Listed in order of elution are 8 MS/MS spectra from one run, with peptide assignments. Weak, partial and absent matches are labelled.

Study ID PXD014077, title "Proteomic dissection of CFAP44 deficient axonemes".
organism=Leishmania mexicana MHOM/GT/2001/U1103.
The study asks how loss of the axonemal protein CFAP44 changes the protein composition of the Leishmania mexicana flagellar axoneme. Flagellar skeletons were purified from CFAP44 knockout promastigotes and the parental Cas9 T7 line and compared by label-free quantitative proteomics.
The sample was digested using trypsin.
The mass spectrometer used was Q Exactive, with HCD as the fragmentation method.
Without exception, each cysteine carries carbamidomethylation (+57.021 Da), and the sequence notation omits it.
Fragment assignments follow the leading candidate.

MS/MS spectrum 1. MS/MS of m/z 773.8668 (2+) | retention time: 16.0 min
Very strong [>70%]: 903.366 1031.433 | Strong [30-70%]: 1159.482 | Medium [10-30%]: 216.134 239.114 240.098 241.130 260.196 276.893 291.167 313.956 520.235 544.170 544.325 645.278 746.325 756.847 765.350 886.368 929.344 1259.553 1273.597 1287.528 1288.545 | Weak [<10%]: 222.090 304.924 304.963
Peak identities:
  260.196 y2 +LK
  645.278 b5
  903.366 b7 +EE
  1031.433 b8 +Q
  1159.482 b9 +Q
  1287.528 b10 +Q
  241.130 b2-NH3
  1259.553 a10
  765.350 prec-NH3(2+)
Possible identities:
1) TREEEEEQQQLK | high
PTMs: none | Calculated mass: 1545.7271 Da | Protein match: Adenylate kinase (LMXM_13_1350, E9APF9) | Measured neutral mass: 1545.719 Da

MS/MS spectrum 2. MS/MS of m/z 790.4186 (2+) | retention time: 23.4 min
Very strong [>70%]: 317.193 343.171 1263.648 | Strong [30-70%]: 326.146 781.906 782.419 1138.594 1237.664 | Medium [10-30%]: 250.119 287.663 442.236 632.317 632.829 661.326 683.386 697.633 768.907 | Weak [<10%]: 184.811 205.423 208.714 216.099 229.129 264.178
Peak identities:
  317.193 y3 +AAR
  661.326 y7
  1138.594 y12
  1237.664 y13 +V
  343.171 b3 +RAD
  442.236 b4 +V
  683.386 b7 +GIA
  1263.648 b13
  632.317 b13(2+)
  229.129 y2-NH3
  326.146 b3-NH3
  781.906 prec-NH3(2+)
Possible identities:
1) RADVGIAVHGATDAAR | high
PTMs: none | Calculated mass: 1578.8227 Da | Protein match: Plasma membrane ATPase (LMXM_18_1520, E9ART6) | Measured neutral mass: 1578.823 Da

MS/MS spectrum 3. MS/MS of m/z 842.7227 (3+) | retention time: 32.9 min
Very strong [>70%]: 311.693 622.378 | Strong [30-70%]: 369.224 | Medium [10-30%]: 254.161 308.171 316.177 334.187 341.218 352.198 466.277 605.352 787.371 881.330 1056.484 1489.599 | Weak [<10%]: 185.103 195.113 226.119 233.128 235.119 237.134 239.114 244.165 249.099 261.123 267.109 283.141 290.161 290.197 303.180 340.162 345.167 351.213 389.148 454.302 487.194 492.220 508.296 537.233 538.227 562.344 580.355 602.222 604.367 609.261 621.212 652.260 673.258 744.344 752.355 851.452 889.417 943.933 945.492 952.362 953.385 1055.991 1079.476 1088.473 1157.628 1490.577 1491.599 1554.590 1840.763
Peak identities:
  369.224 y3 +PPR
  622.378 y5 +PR
  311.693 y5(2+)
  851.452 y7 +ND
  787.371 y13(2+)
  352.198 b3 +ITH
  1079.476 b19(2+)
  254.161 y2-H2O
  351.213 y3-H2O
  508.296 y4-NH3
  605.352 y5-NH3
  303.180 y5-NH3(2+)
  334.187 b3-H2O
  889.417 b9-CH4SO
  195.113 int. PP
  226.119 int. PQ
  233.128 int. PY-CO
  235.119 int. HP
  239.114 int. TH
  261.123 int. PY
  283.141 int. PQG
  340.162 int. PQGG
  487.194 int. PQGGM(ox)
  537.233 int. PYFE
  602.222 int. PQGGM(ox)D
  652.260 int. PYFED
Possible identities:
1) ITHPQGGM(ox)DAPYFEDNDPRPPR | low
Measured neutral mass: 2525.146 Da

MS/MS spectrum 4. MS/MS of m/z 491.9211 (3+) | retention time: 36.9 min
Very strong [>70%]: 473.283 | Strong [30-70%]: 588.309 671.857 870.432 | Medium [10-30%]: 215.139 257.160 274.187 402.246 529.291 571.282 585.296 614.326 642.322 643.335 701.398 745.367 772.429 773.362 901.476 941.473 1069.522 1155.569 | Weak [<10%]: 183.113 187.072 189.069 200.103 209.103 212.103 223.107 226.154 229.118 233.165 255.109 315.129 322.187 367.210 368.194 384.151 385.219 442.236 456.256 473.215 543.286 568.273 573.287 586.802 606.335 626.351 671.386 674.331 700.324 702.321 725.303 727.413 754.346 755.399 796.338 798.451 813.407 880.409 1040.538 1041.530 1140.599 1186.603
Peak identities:
  274.187 y2 +VR
  402.246 y3 +Q
  473.283 y4 +A
  588.309 y5 +D
  701.398 y6 +L
  772.429 y7 +A
  901.476 y8 +E
  529.291 y9(2+) +R
  586.802 y10(2+) +D
  671.857 y12(2+) +GI
  189.069 b2 +MG
  573.287 b5 +IDR
  702.321 b6 +E
  773.362 b7 +A
  257.160 y2-NH3
  385.219 y3-NH3
  456.256 y4-NH3
  571.282 y5-NH3
  755.399 y7-NH3
  442.236 y8-H2O(2+)
  1040.538 y9-NH3
  1155.569 y10-NH3
  674.331 a6
  745.367 a7
  187.072 int. DA
  200.103 int. AQ
  229.118 int. ID
  315.129 int. DAQ
Possible identities:
1) MGIDREALDAQVR | very high
PTMs: none | Calculated mass: 1472.7406 Da | Protein match: Flagellar protofilament ribbon protein-like protein (LMXM_10_1190, E9ANC9) | Measured neutral mass: 1472.741 Da

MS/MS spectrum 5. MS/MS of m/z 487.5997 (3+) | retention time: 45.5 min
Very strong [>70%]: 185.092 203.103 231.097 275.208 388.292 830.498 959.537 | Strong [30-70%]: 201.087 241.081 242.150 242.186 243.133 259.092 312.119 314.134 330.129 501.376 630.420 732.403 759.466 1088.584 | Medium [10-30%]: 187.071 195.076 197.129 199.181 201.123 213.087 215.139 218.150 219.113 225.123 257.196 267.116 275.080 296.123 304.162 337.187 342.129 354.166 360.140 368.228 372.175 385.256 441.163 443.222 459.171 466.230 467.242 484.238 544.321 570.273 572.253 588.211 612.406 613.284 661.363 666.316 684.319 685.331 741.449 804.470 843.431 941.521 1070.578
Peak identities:
  275.208 y2 +KK
  388.292 y3 +L
  501.376 y4 +L
  630.420 y5 +E
  759.466 y6 +E
  830.498 y7 +A
  959.537 y8 +E
  1088.584 y9 +E
  257.196 y2-H2O
  612.406 y5-H2O
  741.449 y6-H2O
  1070.578 y9-H2O
  484.238 b5-H2O
  613.284 b6-H2O
  684.319 b7-H2O
  312.119 int. EEA-H2O
  330.129 int. EEA
  342.129 int. TEE-H2O
  354.166 int. EEL-H2O
  360.140 int. TEE
  372.175 int. EEL
  459.171 int. EEAE
Possible identities:
1) GLTTEEAEELLKK | very high
PTMs: none | Calculated mass: 1459.7770 Da | Protein match: Plasma membrane ATPase (LMXM_18_1520, E9ART6) | Measured neutral mass: 1459.777 Da

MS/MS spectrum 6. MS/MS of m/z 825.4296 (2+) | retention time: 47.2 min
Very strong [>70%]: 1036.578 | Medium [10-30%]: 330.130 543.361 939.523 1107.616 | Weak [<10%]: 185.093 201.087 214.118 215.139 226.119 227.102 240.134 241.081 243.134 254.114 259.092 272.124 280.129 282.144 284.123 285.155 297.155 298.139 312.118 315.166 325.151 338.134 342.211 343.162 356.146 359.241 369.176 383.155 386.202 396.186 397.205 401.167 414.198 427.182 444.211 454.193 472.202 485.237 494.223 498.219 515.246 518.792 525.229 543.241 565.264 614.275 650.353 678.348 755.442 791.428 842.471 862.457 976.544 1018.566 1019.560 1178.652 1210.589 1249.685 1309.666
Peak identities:
  359.241 y3 +LAR
  543.361 y5 +AI
  755.442 y7 +PD
  842.471 y8 +S
  939.523 y9 +P
  1036.578 y10 +P
  518.792 y10(2+)
  1107.616 y11 +A
  1178.652 y12 +A
  1249.685 y13 +A
  272.124 b3 +AAE
  401.167 b4 +E
  472.202 b5 +A
  543.241 b6 +A
  614.275 b7 +A
  342.211 y3-NH3
  1018.566 y10-H2O
  1019.560 y10-NH3
  254.114 b3-H2O
  383.155 b4-H2O
  454.193 b5-H2O
  525.229 b6-H2O
  444.211 a5
  515.246 a6
  185.093 int. PS
  201.087 int. AE
  214.118 int. AAA
  240.134 int. AAP
  241.081 int. EE-H2O
  259.092 int. EE
  282.144 int. PPS
  284.123 int. PDA
  312.118 int. AEE-H2O
  330.130 int. AEE
  343.162 int. EAAA
  397.205 int. PDAI
  494.223 int. PPSPD
  565.264 int. PPSPDA
Possible identities:
1) AAEEAAAPPSPDAILAR | very high
PTMs: none | Calculated mass: 1648.8420 Da | Protein match: Uncharacterized protein (LMXM_13_1360, E9APG0) | Measured neutral mass: 1648.845 Da

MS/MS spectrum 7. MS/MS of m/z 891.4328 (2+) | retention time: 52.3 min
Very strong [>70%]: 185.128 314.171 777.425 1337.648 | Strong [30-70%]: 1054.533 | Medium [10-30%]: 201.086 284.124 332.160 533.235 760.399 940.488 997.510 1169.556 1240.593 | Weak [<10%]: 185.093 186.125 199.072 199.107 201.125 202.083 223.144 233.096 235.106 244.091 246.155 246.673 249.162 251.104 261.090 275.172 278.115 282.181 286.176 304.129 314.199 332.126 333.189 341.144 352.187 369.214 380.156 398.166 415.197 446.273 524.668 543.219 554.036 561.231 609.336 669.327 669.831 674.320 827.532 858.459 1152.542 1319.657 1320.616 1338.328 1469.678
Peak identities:
  246.155 y2 +AR
  333.189 y3 +S
  446.273 y4 +L
  609.336 y5 +Y
  777.425 y7 +PA
  940.488 y8 +Y
  997.510 y9 +G
  1054.533 y10 +G
  1169.556 y11 +D
  1240.593 y12 +A
  1337.648 y13 +P
  669.327 y13(2+)
  185.128 b2 +LA
  314.171 b3 +E
  760.399 y7-NH3
  1152.542 y11-NH3
  1320.616 y13-NH3
  286.176 a3
  201.086 int. AE
  201.125 int. LS
  233.096 int. EM-CO
  235.106 int. AY
  244.091 int. ADG
  261.090 int. EM
  278.115 int. GGY
  284.124 int. PAD
  332.126 int. AEM
  332.160 int. YPA
  341.144 int. PADG
  398.166 int. PADGG
  561.231 int. PADGGY
  669.831 y13(2+)+i
Possible identities:
1) LAEMPADGGYPAYLSAR | very high
PTMs: none | Calculated mass: 1780.8454 Da | Protein match: H(+)-transporting two-sector ATPase (LMXM_33_3670, E9B5F8) | Measured neutral mass: 1780.851 Da

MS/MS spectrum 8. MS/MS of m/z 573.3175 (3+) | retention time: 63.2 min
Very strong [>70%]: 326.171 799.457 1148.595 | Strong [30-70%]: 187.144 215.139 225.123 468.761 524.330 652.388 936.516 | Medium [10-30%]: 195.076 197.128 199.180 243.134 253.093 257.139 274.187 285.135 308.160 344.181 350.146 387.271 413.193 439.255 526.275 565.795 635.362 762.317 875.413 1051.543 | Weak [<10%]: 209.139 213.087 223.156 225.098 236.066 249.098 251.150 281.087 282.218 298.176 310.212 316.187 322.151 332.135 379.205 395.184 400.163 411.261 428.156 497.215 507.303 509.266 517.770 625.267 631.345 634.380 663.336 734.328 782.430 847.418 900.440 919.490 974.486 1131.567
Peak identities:
  274.187 y2 +VR
  387.271 y3 +I
  524.330 y4 +H
  652.388 y5 +Q
  799.457 y6 +F
  936.516 y7 +H
  468.761 y7(2+)
  1051.543 y8 +D
  526.275 y8(2+)
  1148.595 y9 +P
  631.345 y10(2+) +I
  243.134 b2 +(ac)-SL
  344.181 b3 +T
  782.430 b7
  919.490 b8 +H
  507.303 y4-NH3
  635.362 y5-NH3
  1131.567 y9-NH3
  565.795 y9-H2O(2+)
  225.123 b2-H2O
  326.171 b3-H2O
  439.255 b4-H2O
  215.139 a2
  316.187 a3
  213.087 int. PD
  223.156 int. HI-CO
  225.098 int. DH-CO
  251.150 int. HI
  253.093 int. DH
  257.139 int. HF-CO
  285.135 int. HF
  350.146 int. PDH
  379.205 int. QHI
  400.163 int. DHF
  413.193 int. HFQ
  497.215 int. PDHF
Possible identities:
1) (ac)-SLTLIPDHFQHIVR | very high
PTMs: acetylation on the N-terminus | Calculated mass: 1716.9311 Da | Protein match: Putative 40S ribosomal protein S18 (LMXM_36_0930, E9ASL3) | Measured neutral mass: 1716.931 Da